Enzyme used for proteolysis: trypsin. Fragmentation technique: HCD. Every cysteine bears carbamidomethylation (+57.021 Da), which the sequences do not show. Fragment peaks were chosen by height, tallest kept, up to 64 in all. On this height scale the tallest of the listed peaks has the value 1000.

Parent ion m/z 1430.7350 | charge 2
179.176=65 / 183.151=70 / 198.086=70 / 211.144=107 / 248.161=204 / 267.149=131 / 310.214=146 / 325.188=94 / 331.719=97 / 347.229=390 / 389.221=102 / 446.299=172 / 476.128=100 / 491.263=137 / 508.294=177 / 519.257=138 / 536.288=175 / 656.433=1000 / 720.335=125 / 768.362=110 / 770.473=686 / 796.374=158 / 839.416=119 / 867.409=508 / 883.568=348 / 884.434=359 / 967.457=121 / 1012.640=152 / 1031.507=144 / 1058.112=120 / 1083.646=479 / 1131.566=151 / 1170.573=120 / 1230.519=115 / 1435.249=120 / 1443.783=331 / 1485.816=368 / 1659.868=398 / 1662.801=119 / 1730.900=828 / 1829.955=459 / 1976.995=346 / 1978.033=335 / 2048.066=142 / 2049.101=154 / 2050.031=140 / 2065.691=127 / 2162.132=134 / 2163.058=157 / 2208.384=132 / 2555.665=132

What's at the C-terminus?
Lysine (K).

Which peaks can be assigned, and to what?
656.433 -> y6; 1730.900 -> y16; 770.473 -> y7; 867.409 -> b8-NH3; 1083.646 -> y10; 1829.955 -> y17; 1659.868 -> y15; 347.229 -> y3; 884.434 -> b8; 883.568 -> y8; 1443.783 -> y13; 248.161 -> y2; 508.294 -> a5; 536.288 -> b5; 446.299 -> y4; 796.374 -> b7-NH3; 310.214 -> internal PLV; 1031.507 -> b9; 2048.066 -> y19; 2162.132 -> y20; 267.149 -> a2; 211.144 -> internal PL; 389.221 -> internal FAGL; 325.188 -> internal INP; 183.151 -> internal PL-CO

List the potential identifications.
{"FFAGLYNAFVATDCSIAEINPLVVTK": "99%"}

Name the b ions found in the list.
b5, b8 and b9.

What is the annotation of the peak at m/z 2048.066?
m/z: 2048.066 | Ion: y19 | Description: the last 19 residues (AFVATDCSIAEINPLVVTK), charge 1+

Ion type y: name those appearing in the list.
y2, y3, y4, y6, y7, y8, y10, y13, y15, y16, y17, y19 and y20.

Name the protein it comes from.
Succinate--CoA ligase [ADP-forming] subunit beta (sucC, Q6MGW1, Bdellovibrio bacteriovorus), residues 180 to 205.